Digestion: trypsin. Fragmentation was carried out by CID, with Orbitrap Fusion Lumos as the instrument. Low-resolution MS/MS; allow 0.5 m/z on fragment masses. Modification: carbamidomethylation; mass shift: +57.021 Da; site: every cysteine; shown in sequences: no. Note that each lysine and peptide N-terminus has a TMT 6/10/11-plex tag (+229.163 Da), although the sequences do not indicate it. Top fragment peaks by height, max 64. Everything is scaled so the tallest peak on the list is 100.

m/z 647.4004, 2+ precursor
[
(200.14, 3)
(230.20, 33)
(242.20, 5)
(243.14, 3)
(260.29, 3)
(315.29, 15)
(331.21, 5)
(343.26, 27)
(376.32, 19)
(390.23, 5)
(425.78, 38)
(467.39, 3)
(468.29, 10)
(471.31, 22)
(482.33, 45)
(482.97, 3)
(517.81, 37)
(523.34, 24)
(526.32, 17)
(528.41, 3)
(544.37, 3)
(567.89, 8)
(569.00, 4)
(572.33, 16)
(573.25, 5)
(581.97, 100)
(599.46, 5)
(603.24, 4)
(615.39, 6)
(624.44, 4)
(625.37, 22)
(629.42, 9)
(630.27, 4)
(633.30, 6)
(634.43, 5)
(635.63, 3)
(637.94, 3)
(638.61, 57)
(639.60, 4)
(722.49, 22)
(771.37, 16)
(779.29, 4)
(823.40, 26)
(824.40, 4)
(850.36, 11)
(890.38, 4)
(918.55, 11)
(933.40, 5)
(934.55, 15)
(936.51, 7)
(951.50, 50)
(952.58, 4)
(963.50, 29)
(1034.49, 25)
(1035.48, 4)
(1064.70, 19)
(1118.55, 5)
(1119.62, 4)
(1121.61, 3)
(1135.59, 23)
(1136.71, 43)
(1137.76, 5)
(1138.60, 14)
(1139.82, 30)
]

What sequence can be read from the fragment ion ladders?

Converting the precursor at m/z 647.4004 (2+) to neutral mass gives 1292.786 Da.

y series, read from the C-terminus, starting from water plus a proton (19.018):
y1 376.32: +357.30 = K(+229.16)
y2 523.34: +147.02 = F
y4 722.49: +199.15 = possibly A + Q
y5 823.40: +100.91 = T
y6 951.50: +128.10 = Q
Going from the last y ion to the whole peptide (MH+): 342.29 = L/I with the terminal +229.16

b fragments, read from the N-terminus, starting with one proton (1.007):
b1 343.26: +342.25 = L/I with the terminal +229.16
b2 471.31: +128.05 = Q
b3 572.33: +101.02 = T
b5 771.37: +199.04 = possibly A + Q
b6 918.55: +147.18 = F
From the last b ion up to MH+ less water: 357.23 = K(+229.16)

Result: LQT{199.04}FK, incomplete where a mass is shown. L stands for leucine or isoleucine, which have the same mass.

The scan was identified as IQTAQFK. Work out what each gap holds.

AQ weighs 199.096, for the gap of 199.04.
Peptide mass: 1292.786 Da (calculated).

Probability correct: 0.95
Assignments:
| m/z | ion |
|---|---|
| 315.29 | a1+ |
| 343.26 | b1+ |
| 376.32 | y1+ |
| 471.31 | b2+ |
| 523.34 | y2+ |
| 544.37 | a3+ |
| 572.33 | b3+ |
| 573.25 | b3+ isotope |
| 615.39 | a4+ |
| 625.37 | b4-H2O+ |
| 633.30 | y3-H2O+ |
| 638.61 | prec-H2O++ |
| 722.49 | y4+ |
| 771.37 | b5+ |
| 823.40 | y5+ |
| 824.40 | y5+ isotope |
| 918.55 | b6+ |
| 934.55 | y6-NH3+ |
| 951.50 | y6+ |
| 952.58 | y6+ isotope |